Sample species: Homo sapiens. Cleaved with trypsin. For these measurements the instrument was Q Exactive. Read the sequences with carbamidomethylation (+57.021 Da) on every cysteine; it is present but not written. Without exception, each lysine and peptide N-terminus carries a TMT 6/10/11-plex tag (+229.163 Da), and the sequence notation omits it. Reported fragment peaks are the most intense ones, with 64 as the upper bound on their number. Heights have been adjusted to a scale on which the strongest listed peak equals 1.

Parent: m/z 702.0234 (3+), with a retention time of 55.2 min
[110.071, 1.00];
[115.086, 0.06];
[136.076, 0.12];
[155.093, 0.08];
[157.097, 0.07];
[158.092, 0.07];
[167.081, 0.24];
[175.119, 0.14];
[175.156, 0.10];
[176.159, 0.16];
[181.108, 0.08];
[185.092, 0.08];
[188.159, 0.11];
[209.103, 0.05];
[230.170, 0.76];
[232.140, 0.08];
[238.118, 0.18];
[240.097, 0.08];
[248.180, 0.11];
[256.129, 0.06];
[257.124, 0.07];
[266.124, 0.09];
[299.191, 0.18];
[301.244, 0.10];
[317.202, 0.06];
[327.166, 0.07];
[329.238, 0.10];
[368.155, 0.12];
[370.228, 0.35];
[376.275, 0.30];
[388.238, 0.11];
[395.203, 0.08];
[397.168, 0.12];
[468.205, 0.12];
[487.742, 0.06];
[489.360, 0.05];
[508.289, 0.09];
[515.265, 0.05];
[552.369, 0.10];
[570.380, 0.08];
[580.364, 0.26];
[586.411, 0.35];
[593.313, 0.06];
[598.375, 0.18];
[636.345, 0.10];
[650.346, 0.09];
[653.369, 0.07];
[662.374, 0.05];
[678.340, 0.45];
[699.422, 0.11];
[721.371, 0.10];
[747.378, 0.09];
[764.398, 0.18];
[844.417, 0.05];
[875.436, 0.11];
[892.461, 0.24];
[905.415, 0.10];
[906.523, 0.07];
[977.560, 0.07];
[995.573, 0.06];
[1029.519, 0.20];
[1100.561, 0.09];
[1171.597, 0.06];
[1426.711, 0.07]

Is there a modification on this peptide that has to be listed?
Yep: phosphorylation on S1.

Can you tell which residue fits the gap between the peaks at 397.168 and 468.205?
Difference 71.037, in line with alanine (A) (residue mass 71.037).

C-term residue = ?
R, that is, arginine.

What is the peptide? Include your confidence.
S(ph)APLPSAAAHQQQLYGR (prob. 99%)

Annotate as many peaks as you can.
110.07 → imm. H
136.08 → imm. Y
157.10 → int. PS-CO
158.09 → y_1-NH3
167.08 → int. PS-H2O
175.12 → y_1
181.11 → int. AH-CO
185.09 → int. PS
209.10 → int. AH
230.17 → whole tag
232.14 → y_2
238.12 → int. PSA-H2O
256.13 → int. PSA
257.12 → int. QQ
266.12 → int. HQ
327.17 → int. PSAA
370.23 → b_2-H3PO4
395.20 → y_3
397.17 → b_1
468.21 → b_2
508.29 → y_4
515.27 → y_8²⁺
580.36 → b_4-H3PO4
636.35 → y_5
650.35 → a_4
678.34 → b_4
747.38 → y_6-NH3
764.40 → y_6
844.42 → b_6-H2O
875.44 → y_7-NH3
892.46 → y_7
906.52 → b_8-H3PO4
977.56 → b_9-H3PO4
1029.52 → y_8
1100.56 → y_9
1171.60 → y_10
1426.71 → y_13